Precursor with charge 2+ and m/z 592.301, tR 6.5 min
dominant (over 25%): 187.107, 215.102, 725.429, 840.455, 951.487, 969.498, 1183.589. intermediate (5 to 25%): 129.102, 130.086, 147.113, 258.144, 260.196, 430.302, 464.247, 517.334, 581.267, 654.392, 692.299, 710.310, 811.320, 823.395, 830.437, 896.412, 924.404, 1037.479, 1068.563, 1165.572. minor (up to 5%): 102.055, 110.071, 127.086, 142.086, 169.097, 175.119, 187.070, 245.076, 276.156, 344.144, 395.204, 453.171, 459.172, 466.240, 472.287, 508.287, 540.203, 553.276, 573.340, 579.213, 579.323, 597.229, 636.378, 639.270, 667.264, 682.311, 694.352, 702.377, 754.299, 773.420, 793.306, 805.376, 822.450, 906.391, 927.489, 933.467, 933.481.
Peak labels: 187.107 -> a2, 969.498 -> y9, 1183.589 -> prec, 840.455 -> y8, 951.487 -> y9-H2O, 215.102 -> b2, 725.429 -> y7, 654.392 -> y6, 517.334 -> y5, 147.113 -> y1, 924.404 -> b9, 130.086 -> y1-NH3, 129.102 -> y1-H2O, 260.196 -> y2, 811.320 -> b8, 430.302 -> y4, 1068.563 -> y10, 1037.479 -> b10, 896.412 -> a9, 258.144 -> int. SGL, 459.172 -> b4, 110.071 -> Imm-H, 667.264 -> b6, 344.144 -> b3, 793.306 -> b8-H2O, 754.299 -> b7, 639.270 -> a6, 102.055 -> Imm-E, 187.070 -> int. DA, 395.204 -> int. HSGL, 906.391 -> b9-H2O, 245.076 -> int. ED, 453.171 -> int. EDAH, 822.450 -> y8-H2O, 636.378 -> y6-H2O
Match: DVEDAHSGLLK
Certainty: confident
Mods: none | Elemental formula: C50H82N14O19 | Theoretical neutral mass: 1182.5881 Da | Matched intensity: 82% | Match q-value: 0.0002 | Order not shown by the fragments: none

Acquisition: Protein digestion was performed with trypsin. The peptides were measured on Orbitrap Fusion Lumos.